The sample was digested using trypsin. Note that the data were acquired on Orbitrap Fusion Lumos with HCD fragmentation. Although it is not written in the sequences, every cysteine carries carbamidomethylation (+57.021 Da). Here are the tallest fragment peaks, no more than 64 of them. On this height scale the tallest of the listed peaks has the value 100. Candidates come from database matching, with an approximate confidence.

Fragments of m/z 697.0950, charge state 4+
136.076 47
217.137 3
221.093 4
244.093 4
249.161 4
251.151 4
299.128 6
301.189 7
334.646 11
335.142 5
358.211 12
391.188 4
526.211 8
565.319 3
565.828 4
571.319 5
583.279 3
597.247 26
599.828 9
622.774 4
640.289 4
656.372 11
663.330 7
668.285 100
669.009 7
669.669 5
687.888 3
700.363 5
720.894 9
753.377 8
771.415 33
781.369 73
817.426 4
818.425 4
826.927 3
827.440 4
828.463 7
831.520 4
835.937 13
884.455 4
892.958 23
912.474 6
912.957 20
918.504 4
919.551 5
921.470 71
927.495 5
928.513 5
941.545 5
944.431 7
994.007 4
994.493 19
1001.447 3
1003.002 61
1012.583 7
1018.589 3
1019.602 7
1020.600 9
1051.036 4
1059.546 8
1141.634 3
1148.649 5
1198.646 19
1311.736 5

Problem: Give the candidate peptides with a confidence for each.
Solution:
1. HIDCAAIYGNETEIGEALKENVGPGK (0.99)

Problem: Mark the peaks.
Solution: Imm-Y 136.076; internal YG 221.093; internal NE 244.093; b2 251.151; b5²⁺ 299.128; y3 301.189; b6²⁺ 334.646; y4 358.211; b7²⁺ 391.188; b4 526.211; y6 571.319; b5 597.247; y12²⁺ 599.828; b11²⁺ 622.774; a6 640.289; y13²⁺ 656.372; b6 668.285; y19³⁺ 669.009; y7 700.363; y14²⁺ 720.894; a7 753.377; y15²⁺ 771.415; b7 781.369; y16-H2O²⁺ 826.927; y8 828.463; y16²⁺ 835.937; y17-NH3²⁺ 884.455; y17²⁺ 892.958; y18-H2O²⁺ 912.474; y18-NH3²⁺ 912.957; y18²⁺ 921.470; y9 941.545; b8 944.431; y19-H2O²⁺ 994.007; y19-NH3²⁺ 994.493; b9 1001.447; y19²⁺ 1003.002; y10 1012.583; y20-NH3²⁺ 1051.036; y20²⁺ 1059.546; y11 1141.634; y12 1198.646; y13 1311.736

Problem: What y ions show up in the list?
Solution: y3, y4, y6, y7, y8, y9, y10, y11, y12, y13, y14, y15, y16, y17, y18, y19 and y20.

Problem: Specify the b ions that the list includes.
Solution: b2, b4, b5, b6, b7, b8, b9 and b11.

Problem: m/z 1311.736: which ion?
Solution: The signal at m/z 1311.736 corresponds to y13, namely the last 13 residues (IGEALKENVGPGK), charge 1+.